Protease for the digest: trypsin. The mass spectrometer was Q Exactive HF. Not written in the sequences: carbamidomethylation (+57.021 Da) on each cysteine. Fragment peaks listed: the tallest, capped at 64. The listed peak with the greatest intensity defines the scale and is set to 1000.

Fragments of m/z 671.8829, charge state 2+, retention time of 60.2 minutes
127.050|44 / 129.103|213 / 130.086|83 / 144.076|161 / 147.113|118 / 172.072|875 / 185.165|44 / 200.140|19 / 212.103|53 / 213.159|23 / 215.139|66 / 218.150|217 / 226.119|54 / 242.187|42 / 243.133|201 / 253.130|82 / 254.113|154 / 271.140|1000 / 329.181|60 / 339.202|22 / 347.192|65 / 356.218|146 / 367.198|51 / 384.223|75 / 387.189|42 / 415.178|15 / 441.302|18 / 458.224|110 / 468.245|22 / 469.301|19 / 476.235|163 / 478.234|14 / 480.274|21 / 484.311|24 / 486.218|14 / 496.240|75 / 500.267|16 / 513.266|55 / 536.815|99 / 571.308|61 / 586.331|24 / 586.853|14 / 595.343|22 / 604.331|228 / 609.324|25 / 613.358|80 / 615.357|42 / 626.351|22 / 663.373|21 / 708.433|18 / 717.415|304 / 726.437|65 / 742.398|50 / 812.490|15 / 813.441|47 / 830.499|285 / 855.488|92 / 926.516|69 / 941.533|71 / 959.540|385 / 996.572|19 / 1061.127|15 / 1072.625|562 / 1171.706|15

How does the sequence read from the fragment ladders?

Precursor m/z = 671.8829, charge = 2+, neutral mass = 1341.751 Da.

y series, C-terminal residue first, counted from water plus a proton (19.018):
y1 147.113: +128.095 = K
y2 218.150: +71.037 = A
y3 347.192: +129.042 = E
y4 476.235: +129.043 = E
y5 604.331: +128.096 = K
y6 717.415: +113.084 = L/I
y7 830.499: +113.084 = L/I
y8 959.540: +129.041 = E
y9 1072.625: +113.085 = L/I
Beyond the last y ion, up to the whole peptide (MH+): 270.13 = a gap that may be N + R (this step gives no order)

b ions in order from the N-terminus, measured from a proton (1.007):
b2 172.072: +171.065 = a gap that may be G + N (this step gives no order)
b3 271.140: +99.068 = V
b4 384.223: +113.083 = L/I
b5 513.266: +129.043 = E
b6 626.351: +113.085 = L/I
b? 996.572: +370.221 = a stretch that the mass alone does not identify
The whole peptide (MH+ - H2O) lies 328.18 above the last b ion, matching a stretch that the mass alone does not identify

Putting the steps together: <gap 171.065>VLELLKEEAK. This is not a full sequence. I and L are not distinguished.

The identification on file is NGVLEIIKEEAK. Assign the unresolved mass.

171.065 = NG (calculated 171.064)
Whole peptide: calculated 1341.750 Da, measured 1341.751.

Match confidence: 0.99
Peaks accounted for: [(271.14, "b3+"), (172.07, "b2+"), (1072.63, "y9+"), (959.54, "y8+"), (717.42, "y6+"), (830.50, "y7+"), (604.33, "y5+"), (218.15, "y2+"), (129.10, "y1-H2O+"), (243.13, "int LE"), (476.24, "y4+"), (144.08, "a2+"), (254.11, "b3-NH3+"), (356.22, "int LEI"), (147.11, "y1+"), (458.22, "y4-H2O+"), (536.82, "y9++"), (130.09, "y1-NH3+"), (253.13, "b3-H2O+"), (384.22, "b4+"), (496.24, "b5-NH3+"), (941.53, "y8-H2O+"), (215.14, "int LE-CO"), (347.19, "y3+"), (329.18, "y3-H2O+"), (513.27, "b5+"), (367.20, "b4-NH3+"), (185.17, "int VL-CO"), (387.19, "int KEE"), (242.19, "int IK"), (609.32, "b6-NH3+"), (484.31, "int EIIK"), (213.16, "int VL"), (626.35, "b6+"), (663.37, "precursor-NH3++"), (480.27, "y8++"), (469.30, "int LEII"), (200.14, "y2-H2O+"), (996.57, "b9+"), (812.49, "y7-H2O+")]